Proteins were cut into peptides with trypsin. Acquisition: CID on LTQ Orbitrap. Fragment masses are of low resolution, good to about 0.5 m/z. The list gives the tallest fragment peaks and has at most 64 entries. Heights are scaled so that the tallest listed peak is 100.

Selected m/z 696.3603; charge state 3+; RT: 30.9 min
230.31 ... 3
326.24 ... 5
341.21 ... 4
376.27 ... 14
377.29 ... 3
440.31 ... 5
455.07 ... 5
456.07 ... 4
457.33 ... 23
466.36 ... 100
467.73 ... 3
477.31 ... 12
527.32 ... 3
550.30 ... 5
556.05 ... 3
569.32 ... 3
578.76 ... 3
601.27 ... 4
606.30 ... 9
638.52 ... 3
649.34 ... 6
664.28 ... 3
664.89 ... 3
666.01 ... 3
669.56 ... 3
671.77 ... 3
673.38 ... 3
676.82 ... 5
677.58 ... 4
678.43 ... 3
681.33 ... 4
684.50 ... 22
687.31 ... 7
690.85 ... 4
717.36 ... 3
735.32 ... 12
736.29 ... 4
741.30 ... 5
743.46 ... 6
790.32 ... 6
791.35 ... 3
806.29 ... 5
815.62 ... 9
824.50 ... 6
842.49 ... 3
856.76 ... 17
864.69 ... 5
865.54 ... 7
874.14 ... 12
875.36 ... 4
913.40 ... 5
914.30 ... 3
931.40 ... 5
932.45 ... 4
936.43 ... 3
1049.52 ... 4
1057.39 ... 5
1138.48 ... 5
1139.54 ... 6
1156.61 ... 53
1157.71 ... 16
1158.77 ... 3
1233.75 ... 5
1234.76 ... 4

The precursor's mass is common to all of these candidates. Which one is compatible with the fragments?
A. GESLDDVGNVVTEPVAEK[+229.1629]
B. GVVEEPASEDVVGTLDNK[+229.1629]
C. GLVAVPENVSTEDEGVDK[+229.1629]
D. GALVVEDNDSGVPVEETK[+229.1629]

It's D: GALVVEDNDSGVPVEETK[+229.1629]. A count of matched b and y ions gives 3 for A, 1 for B, 6 for C and 15 for D.

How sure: 99%
Fragment annotation:
341.21 b4
376.27 y1
377.29 y1 M+1
440.31 b5
457.33 b9(2+)
466.36 y6(2+)
477.31 y2
569.32 b6
606.30 y3
676.82 b14(2+)
684.50 b7
717.36 y4-H2O
735.32 y4
736.29 y4 M+1
815.62 y13-H2O(2+)
824.50 y13(2+)
856.76 b17(2+)
874.14 y14(2+)
913.40 b9
914.30 b9 M+1
931.40 y6
932.45 y6 M+1
1057.39 b11
1156.61 b12
1157.71 b12 M+1